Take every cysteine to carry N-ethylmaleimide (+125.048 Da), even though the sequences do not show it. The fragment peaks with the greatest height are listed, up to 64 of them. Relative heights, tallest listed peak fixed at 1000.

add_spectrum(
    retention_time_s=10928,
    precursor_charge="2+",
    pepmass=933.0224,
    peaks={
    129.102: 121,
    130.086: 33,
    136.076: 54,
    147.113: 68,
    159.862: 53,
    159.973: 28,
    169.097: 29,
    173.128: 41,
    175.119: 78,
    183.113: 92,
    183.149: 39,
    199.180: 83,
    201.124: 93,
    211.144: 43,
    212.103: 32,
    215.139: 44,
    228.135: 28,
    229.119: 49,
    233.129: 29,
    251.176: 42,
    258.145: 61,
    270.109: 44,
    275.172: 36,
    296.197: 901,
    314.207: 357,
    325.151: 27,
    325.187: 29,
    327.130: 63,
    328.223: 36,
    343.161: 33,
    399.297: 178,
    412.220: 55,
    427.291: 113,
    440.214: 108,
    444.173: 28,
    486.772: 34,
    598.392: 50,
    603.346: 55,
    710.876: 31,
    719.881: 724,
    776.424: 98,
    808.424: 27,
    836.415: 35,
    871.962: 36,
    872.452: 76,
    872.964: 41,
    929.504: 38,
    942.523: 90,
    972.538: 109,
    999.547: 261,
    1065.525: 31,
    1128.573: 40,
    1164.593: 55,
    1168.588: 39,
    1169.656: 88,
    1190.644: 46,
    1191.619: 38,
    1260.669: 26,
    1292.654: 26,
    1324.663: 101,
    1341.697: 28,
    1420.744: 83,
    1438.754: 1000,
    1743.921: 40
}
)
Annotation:
147.113	y1+
275.172	y2+
603.346	y6+
942.523	y9+
999.547	y10+
1169.656	y12+
1341.697	y14+
1438.754	y15+
719.881	y15++
776.424	y16++
201.124	b2+
314.207	b3+
427.291	b4+
129.102	y1-H2O+
130.086	y1-NH3+
258.145	y2-NH3+
1324.663	y14-NH3+
710.876	y15-H2O++
183.113	b2-H2O+
296.197	b3-H2O+
173.128	a2+
399.297	a4+
183.149	IP-CO internal
211.144	IP internal
215.139	TL internal
228.135	VQ internal
270.109	PGD internal
325.187	GIGP internal
327.130	PGDG internal
328.223	TLI internal
343.161	GDGI internal
440.214	PGDGI internal
What it could be:
1. VTLIPGDGIGPEISAAVQK (firm)
Formula: C83H141N21O27
Precursor mass error: -0.2 ppm
Matched intensity: 78%
Backbone bonds with an ion: 10 of 18
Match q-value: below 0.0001
From protein: Probable isocitrate dehydrogenase [NAD] subunit alpha, mitochondrial (Idh3a, Q9VWH4)
Protein positions: 50-68
Taxon: Drosophila melanogaster
Neutral mass: 1864.030 Da
Residues whose order the peaks leave open: V1-T2, G6-D7, G8-I9, P11-I13, S14-V17

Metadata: Taxon: Drosophila melanogaster. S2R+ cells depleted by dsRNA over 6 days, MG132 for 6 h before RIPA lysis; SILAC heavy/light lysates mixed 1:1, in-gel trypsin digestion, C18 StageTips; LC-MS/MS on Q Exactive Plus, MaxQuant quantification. Conditions of this sample: strain: S2R+; material: cells; genotype: control knockdown (lacZ dsRNA). The sample was digested using trypsin. Mass spectrometer Q Exactive Plus, fragmentation HCD.